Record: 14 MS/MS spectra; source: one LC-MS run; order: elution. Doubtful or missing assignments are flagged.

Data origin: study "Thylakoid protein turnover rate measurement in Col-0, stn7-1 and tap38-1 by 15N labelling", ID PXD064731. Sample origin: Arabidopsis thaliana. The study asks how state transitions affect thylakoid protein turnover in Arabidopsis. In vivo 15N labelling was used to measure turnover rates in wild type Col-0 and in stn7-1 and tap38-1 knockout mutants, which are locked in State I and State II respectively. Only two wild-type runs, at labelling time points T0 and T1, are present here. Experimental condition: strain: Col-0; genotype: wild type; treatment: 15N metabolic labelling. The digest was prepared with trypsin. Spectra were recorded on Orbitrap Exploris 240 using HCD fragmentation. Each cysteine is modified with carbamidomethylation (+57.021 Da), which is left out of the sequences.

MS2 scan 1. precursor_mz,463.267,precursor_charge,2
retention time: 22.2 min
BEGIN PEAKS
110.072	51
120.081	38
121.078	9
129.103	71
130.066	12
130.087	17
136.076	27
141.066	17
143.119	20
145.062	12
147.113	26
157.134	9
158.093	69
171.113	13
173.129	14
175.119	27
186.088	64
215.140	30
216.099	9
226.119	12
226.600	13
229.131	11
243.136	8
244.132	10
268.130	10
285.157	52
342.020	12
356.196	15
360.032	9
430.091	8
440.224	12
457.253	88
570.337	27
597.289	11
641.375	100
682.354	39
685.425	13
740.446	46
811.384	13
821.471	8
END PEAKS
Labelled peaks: 641.375 [y7+]; 457.253 [y5+]; 158.093 [a2+]; 186.088 [b2+]; 285.157 [b3+]; 740.446 [y8+]; 175.119 [y1+]; 570.337 [y6+]; 143.119 [int. AV-CO]; 356.196 [b4+]; 171.113 [int. AV]; 226.119 [int. PAG]; 440.224 [y5-NH3+]; 229.131 [y5++]; 268.130 [b3-NH3+]
Potential peptides:
* NAVALPAGGR	99%
Bond coverage: 5 of 9
Residues whose order the peaks leave open: N1-A2, P6-G9

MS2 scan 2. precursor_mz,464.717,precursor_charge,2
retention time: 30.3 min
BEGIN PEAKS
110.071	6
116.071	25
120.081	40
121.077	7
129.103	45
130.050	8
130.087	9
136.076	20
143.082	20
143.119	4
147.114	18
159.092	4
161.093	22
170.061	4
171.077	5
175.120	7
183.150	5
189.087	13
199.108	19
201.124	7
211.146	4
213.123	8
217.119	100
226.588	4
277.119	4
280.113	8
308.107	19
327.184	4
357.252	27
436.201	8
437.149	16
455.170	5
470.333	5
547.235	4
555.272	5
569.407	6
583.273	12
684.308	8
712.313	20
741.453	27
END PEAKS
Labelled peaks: 217.119 [y2+]; 120.081 [imm F]; 712.313 [b5+]; 199.108 [y2-H2O+]; 437.149 [int. CFE]; 583.273 [b4+]; 436.201 [b3+]; 555.272 [a4+]
Potential peptides:
* KFCFEPT	85%
* another sequence or form	15%
Bond coverage: 3 of 6
Residues whose order the peaks leave open: K1-C3, P6-T7

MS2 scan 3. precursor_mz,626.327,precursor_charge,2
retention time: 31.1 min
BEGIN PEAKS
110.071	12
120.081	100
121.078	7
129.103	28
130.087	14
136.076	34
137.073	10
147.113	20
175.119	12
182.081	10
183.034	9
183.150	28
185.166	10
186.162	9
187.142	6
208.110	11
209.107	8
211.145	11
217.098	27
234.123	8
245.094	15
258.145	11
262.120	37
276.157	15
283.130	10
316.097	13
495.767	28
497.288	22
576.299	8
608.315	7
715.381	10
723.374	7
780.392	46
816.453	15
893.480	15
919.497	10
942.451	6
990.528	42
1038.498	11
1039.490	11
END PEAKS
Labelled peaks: 120.081 [imm F]; 780.392 [y7+]; 990.528 [y9+]; 262.120 [b2+]; 183.150 [int. PL-CO]; 129.103 [y1-H2O+]; 495.767 [y9++]; 147.113 [y1+]; 276.157 [y2+]; 245.094 [b2-NH3+]; 893.480 [y8+]; 130.087 [y1-NH3+]; 258.145 [y2-H2O+]; 211.145 [int. PL]; 234.123 [a2+]; 576.299 [y5+]; 723.374 [y6+]
Potential peptides:
* FNPLGFGKDEK	99%
Bond coverage: 7 of 10
Residues whose order the peaks leave open: F1-N2, G7-D9

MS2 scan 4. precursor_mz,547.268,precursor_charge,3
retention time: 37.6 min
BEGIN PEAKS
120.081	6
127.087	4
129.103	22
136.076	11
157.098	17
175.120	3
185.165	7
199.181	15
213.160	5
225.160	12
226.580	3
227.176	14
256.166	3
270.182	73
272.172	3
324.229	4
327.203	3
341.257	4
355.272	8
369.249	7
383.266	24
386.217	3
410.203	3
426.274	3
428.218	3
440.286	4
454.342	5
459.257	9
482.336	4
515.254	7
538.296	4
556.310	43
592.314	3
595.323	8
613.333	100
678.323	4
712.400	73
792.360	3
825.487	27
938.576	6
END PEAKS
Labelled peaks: 136.076 [imm Y]; 515.254 [y4+]; 120.081 [imm F]; 678.323 [y5+]; 272.172 [y2+]; 175.120 [y1+]; 386.217 [y3+]; 792.360 [y6+]; 592.314 [b5+]
Potential peptides:
* YPIFAQQNYENPR	90%
Bond coverage: 7 of 12
Residues whose order the peaks leave open: Y1-A5

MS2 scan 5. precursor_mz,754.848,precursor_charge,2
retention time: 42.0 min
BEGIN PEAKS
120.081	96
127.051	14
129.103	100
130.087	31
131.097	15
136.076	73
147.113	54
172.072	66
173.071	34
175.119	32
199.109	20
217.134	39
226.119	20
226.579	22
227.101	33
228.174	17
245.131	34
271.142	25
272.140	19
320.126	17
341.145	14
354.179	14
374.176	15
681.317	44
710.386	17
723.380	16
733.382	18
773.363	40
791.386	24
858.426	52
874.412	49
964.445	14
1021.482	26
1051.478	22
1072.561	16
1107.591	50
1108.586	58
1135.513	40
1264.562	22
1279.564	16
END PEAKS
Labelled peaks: 129.103 [y1-H2O+]; 120.081 [imm F]; 147.113 [y1+]; 874.412 [y8+]; 681.317 [y12++]; 773.363 [y7+]; 1135.513 [y10+]; 217.134 [a2+]; 245.131 [b2+]; 130.087 [y1-NH3+]; 1021.482 [y9+]; 1264.562 [y11+]; 374.176 [b3+]; 341.145 [int. PEN]
Potential peptides:
* FPENFTGCQD(-h2o)LAK	80%
* another sequence or form	20%

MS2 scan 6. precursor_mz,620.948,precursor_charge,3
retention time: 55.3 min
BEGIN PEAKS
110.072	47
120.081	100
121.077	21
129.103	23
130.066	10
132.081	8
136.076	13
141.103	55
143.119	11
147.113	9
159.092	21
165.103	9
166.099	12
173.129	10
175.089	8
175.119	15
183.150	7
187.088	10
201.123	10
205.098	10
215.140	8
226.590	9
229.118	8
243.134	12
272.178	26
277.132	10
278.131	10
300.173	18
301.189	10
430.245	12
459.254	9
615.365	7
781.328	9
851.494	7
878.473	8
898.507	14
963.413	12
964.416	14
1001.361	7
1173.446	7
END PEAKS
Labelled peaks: 120.081 [imm F]; 110.072 [imm H]; 272.178 [a2+]; 159.092 [imm W]; 300.173 [b2+]; 781.328 [y14++]; 1173.446 [y10+]; 1001.361 [y8+]
Potential peptides:
* IWFGIATAHDFESHDD	55%
* another sequence or form	45%

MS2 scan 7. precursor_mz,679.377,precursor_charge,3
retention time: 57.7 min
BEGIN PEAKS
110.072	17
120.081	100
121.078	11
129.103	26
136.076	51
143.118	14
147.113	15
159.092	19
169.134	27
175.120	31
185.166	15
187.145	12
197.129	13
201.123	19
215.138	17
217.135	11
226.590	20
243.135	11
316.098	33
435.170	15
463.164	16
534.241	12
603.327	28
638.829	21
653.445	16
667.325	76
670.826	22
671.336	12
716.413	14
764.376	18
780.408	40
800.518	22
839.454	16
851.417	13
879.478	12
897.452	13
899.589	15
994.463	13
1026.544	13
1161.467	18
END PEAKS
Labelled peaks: 120.081 [b3-H2O++]; 175.120 [y1+]; 800.518 [b8+]; 764.376 [y7+]; 653.445 [b7+]; 899.589 [b9+]; 851.417 [y8+]
Potential peptides:
* KAGALVIFVVDASGSM(ox)ALNR via the M+1 peak	90%
Bond coverage: 6 of 19
Residues whose order the peaks leave open: K1-I7, V10-A12, G14-N19

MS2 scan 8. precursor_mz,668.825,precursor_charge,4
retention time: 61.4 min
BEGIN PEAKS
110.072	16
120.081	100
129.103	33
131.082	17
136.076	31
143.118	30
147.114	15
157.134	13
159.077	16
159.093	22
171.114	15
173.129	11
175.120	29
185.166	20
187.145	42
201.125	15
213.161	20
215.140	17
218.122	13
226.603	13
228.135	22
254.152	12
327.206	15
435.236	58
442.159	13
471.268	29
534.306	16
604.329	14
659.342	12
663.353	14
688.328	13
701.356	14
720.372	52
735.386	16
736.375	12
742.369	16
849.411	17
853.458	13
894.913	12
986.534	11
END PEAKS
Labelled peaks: 120.081 [imm F]; 435.236 [y3+]; 720.372 [y6+]; 187.145 [a2+]; 136.076 [imm Y]; 175.120 [y1+]; 159.093 [imm W]; 213.161 [int. IV]; 185.166 [int. IV-CO]; 849.411 [y7+]; 131.082 [int. TG-CO]; 215.140 [b2+]; 159.077 [int. TG]; 110.072 [imm H]; 534.306 [y4+]; 663.353 [y5+]; 688.328 [b13++]; 218.122 [y3++]; 254.152 [b3-H2O+]
Potential peptides:
* ITGD(-h2o)DAPGETWHIVFTTEGEVPYR	15%
* ITGDD(-h2o)APGETWHIVFTTEGEVPYR	15%
* another sequence or form	70%

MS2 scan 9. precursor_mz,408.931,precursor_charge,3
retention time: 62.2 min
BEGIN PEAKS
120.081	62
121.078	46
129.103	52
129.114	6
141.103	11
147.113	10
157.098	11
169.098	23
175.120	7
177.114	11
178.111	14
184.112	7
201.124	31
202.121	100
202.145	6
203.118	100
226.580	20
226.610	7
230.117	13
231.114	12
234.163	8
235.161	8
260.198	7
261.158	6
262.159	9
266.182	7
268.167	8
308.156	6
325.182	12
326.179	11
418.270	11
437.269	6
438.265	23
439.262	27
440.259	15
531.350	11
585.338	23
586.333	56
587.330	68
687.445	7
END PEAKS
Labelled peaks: 129.103 [a2+]; 201.124 [y4-NH3++]; 418.270 [y4+]; 157.098 [b2+]; 531.350 [y5+]; 147.113 [y1+]; 687.445 [y7+]; 260.198 [y2+]; 266.182 [y5++]
Potential peptides:
* GVPAVIGVLGTIK via the M+1 peak	85%
* another sequence or form	15%
Bond coverage: 6 of 12
Residues whose order the peaks leave open: G1-V2, P3-I6, G7-V8, G10-T11

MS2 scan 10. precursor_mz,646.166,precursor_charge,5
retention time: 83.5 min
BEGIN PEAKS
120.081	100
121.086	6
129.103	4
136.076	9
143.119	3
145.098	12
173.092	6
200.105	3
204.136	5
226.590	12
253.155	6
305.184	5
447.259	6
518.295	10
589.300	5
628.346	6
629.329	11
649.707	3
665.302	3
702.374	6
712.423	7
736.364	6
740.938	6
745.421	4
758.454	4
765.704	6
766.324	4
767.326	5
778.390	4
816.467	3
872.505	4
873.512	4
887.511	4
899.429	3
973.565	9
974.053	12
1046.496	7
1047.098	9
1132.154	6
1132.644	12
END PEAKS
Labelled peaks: 120.081 [imm F]; 145.098 [a2+]; 629.329 [y7-NH3+]; 518.295 [y6+]; 1047.098 [b19++]; 973.565 [b18++]; 173.092 [b2+]; 628.346 [y7-H2O+]; 1132.154 [b21++]; 121.086 [imm F M+1]; 447.259 [y5+]; 305.184 [y3+]; 204.136 [y2+]; 745.421 [y8+]; 129.103 [y1-H2O+]; 200.105 [int. AQ]; 816.467 [y9+]
Potential peptides:
* TAQLQLAEIKHARLAMVAFLGFAVQAAATGK via the M+1 peak	85%
* another sequence or form	15%
Bond coverage: 10 of 30
Residues whose order the peaks leave open: T1-A2, Q3-A18, L20-G21, V24-Q25, G30-K31

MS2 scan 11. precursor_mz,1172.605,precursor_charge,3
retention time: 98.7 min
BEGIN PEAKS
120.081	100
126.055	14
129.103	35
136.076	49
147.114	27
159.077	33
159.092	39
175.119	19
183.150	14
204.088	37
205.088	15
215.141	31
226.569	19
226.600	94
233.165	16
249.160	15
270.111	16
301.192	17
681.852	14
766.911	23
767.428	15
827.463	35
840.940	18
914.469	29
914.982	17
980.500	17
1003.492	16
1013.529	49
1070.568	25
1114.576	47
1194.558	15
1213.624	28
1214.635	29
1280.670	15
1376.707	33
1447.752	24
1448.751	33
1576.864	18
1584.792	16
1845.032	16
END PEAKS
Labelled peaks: 120.081 [imm F]; 136.076 [imm Y]; 1013.529 [y10+]; 1114.576 [y11+]; 827.463 [y8+]; 129.103 [y1-H2O+]; 159.077 [int. TG]; 1448.751 [y14+ M+1]; 1376.707 [y13+]; 215.141 [a2+]; 1214.635 [b11-H2O+]; 914.469 [b16++]; 1213.624 [y12+]; 147.114 [y1+]; 1070.568 [b19++]; 1447.752 [y14+]; 840.940 [b15++]; 1584.792 [b29-NH3++]; 1280.670 [b23++]
Potential peptides:
* EIKN(deam)GRLAMFAMLGFFIQAYVTGEGPVENLAK	35%
* another sequence or form	65%

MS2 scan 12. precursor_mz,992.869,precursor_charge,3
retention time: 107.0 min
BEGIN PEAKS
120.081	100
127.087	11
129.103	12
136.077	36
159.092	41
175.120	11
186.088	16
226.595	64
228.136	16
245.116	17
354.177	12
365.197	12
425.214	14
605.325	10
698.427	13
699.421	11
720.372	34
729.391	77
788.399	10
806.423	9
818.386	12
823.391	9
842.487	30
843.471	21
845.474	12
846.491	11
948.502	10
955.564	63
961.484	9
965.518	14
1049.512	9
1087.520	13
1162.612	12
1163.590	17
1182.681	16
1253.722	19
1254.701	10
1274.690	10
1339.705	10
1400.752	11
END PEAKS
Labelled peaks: 120.081 [imm F]; 729.391 [y6+]; 955.564 [y8+]; 842.487 [y7+]; 1253.722 [y11+]; 1182.681 [y10+]; 186.088 [b3+]; 228.136 [int. VQ]; 425.214 [b6-H2O+]; 1087.520 [b12+]; 365.197 [y6++]; 175.120 [y1+]
Potential peptides:
* AGGASVSTDLIDVQNFFANIILPELQSR via the M+1 peak	85%
* another sequence or form	15%
Bond coverage: 8 of 27
Residues whose order the peaks leave open: A1-G3, A4-D12, V13-F17, N19-I20, P23-S27

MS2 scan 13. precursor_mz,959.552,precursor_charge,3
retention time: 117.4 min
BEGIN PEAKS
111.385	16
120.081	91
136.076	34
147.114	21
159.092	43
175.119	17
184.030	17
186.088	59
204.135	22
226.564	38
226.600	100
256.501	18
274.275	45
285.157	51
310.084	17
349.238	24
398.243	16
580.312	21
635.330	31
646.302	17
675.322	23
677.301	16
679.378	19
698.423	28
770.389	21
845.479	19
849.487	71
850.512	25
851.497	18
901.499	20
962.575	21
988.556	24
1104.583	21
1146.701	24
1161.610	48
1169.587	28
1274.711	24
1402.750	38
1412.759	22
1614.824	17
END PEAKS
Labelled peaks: 120.081 [imm F]; 849.487 [y9+]; 186.088 [b2+]; 285.157 [b3+]; 1146.701 [y12+]; 204.135 [y2+]; 147.114 [y1+]; 962.575 [y10+]; 580.312 [y6+]; 679.378 [y7+]; 398.243 [b4+]
Potential peptides:
* GQVIGDTVAFALGLATTLALLGIVASFAGK via the M+2 peak	90%
Bond coverage: 10 of 29
Residues whose order the peaks leave open: G1-Q2, G5-L18, A19-L20, G22-I23, A25-A28

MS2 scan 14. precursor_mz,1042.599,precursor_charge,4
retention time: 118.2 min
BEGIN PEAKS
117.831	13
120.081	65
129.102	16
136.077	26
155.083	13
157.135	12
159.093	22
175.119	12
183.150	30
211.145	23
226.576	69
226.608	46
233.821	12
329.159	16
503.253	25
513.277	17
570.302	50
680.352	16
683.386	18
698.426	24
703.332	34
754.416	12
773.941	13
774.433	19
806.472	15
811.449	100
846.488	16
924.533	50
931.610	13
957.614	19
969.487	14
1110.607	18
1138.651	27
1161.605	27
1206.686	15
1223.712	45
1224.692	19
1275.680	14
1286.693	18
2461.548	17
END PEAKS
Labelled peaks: 811.449 [y9+]; 120.081 [imm F]; 570.302 [y6+]; 924.533 [y10+]; 1223.712 [b12+]; 703.332 [int. PIYEAE]; 183.150 [int. IP-CO]; 1138.651 [y12+]; 136.077 [imm Y]; 503.253 [int. PIYE]; 211.145 [int. IP]; 1110.607 [b11+]; 683.386 [y7+]; 513.277 [y5+]; 329.159 [y3+]; 806.472 [b8-NH3+]; 1206.686 [b12-NH3+]; 754.416 [y8+]; 175.119 [y1+]
Potential peptides:
* GILAQLNLETGIPIYEAEPLLLFFILFTLLGAIGALGD(-h2o)R	40%
* another sequence or form	60%